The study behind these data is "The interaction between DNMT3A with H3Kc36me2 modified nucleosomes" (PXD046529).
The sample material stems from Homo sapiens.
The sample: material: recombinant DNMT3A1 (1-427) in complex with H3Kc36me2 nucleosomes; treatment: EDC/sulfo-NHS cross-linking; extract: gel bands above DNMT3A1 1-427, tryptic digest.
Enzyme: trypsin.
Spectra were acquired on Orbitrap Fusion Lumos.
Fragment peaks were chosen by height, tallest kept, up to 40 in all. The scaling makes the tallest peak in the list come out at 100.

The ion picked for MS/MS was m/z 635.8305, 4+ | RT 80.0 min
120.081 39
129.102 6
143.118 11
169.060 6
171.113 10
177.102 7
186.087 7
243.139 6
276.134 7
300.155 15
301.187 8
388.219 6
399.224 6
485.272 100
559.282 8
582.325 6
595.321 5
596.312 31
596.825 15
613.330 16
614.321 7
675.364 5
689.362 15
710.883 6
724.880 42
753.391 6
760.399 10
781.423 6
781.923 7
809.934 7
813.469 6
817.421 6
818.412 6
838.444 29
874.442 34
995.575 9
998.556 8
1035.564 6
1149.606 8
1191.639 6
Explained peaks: no ion series assigned
Peptide matches: not identified
Measured neutral mass: 2539.293 Da